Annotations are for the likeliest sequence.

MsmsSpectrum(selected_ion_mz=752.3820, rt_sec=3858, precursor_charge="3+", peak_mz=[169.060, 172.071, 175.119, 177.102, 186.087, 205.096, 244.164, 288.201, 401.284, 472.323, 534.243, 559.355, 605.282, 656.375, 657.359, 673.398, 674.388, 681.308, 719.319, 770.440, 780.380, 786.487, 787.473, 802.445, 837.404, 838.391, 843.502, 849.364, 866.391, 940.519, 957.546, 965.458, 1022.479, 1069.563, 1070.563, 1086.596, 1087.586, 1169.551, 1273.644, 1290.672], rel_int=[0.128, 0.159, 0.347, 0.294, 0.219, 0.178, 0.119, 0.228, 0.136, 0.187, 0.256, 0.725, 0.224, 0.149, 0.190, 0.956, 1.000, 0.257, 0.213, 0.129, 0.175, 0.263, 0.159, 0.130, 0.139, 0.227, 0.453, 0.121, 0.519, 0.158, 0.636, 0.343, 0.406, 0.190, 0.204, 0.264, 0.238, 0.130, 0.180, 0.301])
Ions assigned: 175.119 (y1), 288.201 (y2), 401.284 (y3), 472.323 (y4), 559.355 (y5), 673.398 (y6), 786.487 (y7), 843.502 (y8), 957.546 (y9), 1086.596 (y10), 1290.672 (y12), 186.087 (b2), 534.243 (b5), 605.282 (b6), 719.319 (b7), 866.391 (b8), 965.458 (b9), 1022.479 (b10), 1169.551 (b11), 656.375 (y6-NH3), 940.519 (y9-NH3), 1069.563 (y10-NH3), 1273.644 (y12-NH3), 169.060 (b2-NH3), 849.364 (b8-NH3), 838.391 (a8), 172.071 (NG internal), 177.102 (GF-CO internal), 205.096 (GF internal), 681.308 (PNHANF internal), 1070.563 (y10-NH3 13C), 1087.586 (y10 13C)
Possible peptides: {"ANPNHANFVGFENGINSAILR": 0.99}
Modifications: none
Molecular formula: C99H151N31O30
Calculated mass: 2254.1243 Da
Precursor error: -0.1 ppm
Intensity explained: 82%
Cleavages seen: 17 of 20
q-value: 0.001
From protein: laccase (lcc1, Q9P8G4)
Residues: 283-303
Observed mass: 2254.124 Da
Order not shown by the fragments: A1-N2, P3-H5

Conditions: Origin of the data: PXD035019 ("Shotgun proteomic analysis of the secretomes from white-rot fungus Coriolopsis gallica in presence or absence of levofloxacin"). The material is from Coriolopsis gallica. Recorded for this sample: strain: CLBE55 (BRFM 3473); material: culture supernatant (secretome); medium: M7 medium with 300 µM CuSO4. Enzyme: trypsin. The measurements were made on Q Exactive HF.